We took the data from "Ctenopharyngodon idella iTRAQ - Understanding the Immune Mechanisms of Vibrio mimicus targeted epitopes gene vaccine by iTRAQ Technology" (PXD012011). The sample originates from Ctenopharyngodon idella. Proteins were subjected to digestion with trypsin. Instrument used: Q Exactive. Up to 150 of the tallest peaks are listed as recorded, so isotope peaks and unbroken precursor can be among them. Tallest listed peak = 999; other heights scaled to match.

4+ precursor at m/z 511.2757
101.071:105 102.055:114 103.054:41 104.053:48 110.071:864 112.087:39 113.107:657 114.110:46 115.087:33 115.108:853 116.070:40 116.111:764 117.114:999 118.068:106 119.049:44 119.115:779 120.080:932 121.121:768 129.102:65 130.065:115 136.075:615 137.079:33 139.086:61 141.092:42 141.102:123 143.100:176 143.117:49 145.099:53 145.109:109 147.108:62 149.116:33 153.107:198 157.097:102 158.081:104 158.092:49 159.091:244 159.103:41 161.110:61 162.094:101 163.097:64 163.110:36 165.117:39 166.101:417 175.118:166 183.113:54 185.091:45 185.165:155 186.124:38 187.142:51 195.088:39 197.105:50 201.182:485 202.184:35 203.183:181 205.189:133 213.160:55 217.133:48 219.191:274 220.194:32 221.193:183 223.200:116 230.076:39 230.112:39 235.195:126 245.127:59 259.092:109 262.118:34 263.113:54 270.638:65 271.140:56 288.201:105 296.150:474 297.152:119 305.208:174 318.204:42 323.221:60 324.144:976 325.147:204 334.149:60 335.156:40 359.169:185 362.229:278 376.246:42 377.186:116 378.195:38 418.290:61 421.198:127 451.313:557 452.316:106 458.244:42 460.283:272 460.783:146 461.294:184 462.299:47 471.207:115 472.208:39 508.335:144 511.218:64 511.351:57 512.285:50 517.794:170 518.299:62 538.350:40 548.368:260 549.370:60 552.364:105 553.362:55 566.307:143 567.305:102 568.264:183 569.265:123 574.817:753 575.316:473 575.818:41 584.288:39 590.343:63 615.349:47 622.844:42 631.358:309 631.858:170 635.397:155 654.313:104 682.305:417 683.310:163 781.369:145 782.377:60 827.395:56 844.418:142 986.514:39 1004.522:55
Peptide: HWPFNVINDNTRPK[iTRAQ8plex]
Conf.: confident
Chemical formula: C86[13C]7H140N27[15N]O24; Calculated monoisotopic mass: 2041.0800 Da; Bond coverage: 10 of 13; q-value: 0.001; Precursor neutral mass: 2041.074 Da
Assignments: 110.071 imm(H), 112.087 imm(R-17), 113.107 reporter ion, 114.110 reporter ion, 115.108 reporter ion, 116.111 reporter ion, 117.114 reporter ion, 119.115 reporter ion, 121.121 reporter ion, 159.091 imm(W), 185.165 int VI-28, 213.160 int VI, 217.133 int PF-28, 230.076 int ND, 245.127 int PF, 262.118 int FN, 296.150 a2, 297.152 a2 M+1, 324.144 b2, 325.147 b2 M+1, 359.169 int PFN, 421.198 b3, 451.313 y1, 452.316 y1 M+1, 460.283 y5^2, 460.783 y5^2 M+1, 517.794 y6^2, 518.299 y6^2 M+1, 548.368 y2, 549.370 y2 M+1, 566.307 y7-17^2, 568.264 b4, 569.265 b4 M+1, 574.817 y7^2, 575.316 y7^2 M+1, 575.818 y7^2 M+2, 622.844 y8-17^2, 631.358 y8^2, 631.858 y8^2 M+1, 654.313 a5, 682.305 b5, 683.310 b5 M+1, 781.369 b6, 782.377 b6 M+1